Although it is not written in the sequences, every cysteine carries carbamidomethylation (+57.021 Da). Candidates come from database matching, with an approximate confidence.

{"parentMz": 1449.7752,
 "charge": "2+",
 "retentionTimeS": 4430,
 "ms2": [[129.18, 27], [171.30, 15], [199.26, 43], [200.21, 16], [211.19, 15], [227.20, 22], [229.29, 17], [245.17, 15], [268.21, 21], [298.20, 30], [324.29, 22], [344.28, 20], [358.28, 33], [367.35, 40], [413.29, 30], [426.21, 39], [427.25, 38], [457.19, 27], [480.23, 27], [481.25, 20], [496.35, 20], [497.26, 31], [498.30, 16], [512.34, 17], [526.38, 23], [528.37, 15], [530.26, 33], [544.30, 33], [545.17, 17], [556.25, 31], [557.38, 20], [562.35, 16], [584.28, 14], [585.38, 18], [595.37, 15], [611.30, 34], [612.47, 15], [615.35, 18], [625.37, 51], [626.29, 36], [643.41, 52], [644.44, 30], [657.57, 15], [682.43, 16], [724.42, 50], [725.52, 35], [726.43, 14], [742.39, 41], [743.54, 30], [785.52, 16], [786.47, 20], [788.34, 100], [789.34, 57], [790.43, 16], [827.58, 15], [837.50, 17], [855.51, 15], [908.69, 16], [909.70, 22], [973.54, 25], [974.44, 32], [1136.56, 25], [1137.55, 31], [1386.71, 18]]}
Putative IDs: {"VVIDESVIAGQSKPLLIYGKPEAQASGE": "90%"}
Modifications: none
Theoretical neutral mass: 2897.5386 Da
Explained intensity: 34%
Precursor neutral mass: 2897.536 Da
Ions assigned: 562.35 (y6); 788.34 (y8); 973.54 (y10); 1136.56 (y11); 199.26 (b2); 556.25 (b5); 643.41 (b6); 742.39 (b7); 855.51 (b8); 625.37 (b6-18); 724.42 (b7-18); 837.50 (b8-18); 528.37 (a5); 615.35 (a6); 827.58 (a8); 789.34 (y8 13C)

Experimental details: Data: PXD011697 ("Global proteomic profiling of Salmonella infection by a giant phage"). Conditions of this sample: organism: Salmonella enterica serovar Typhimurium; material: cells; medium: M9CA medium with glucose. Protease used: trypsin. Source instrument: Orbitrap Fusion Lumos. Expect fragment mass errors of up to 0.5 m/z.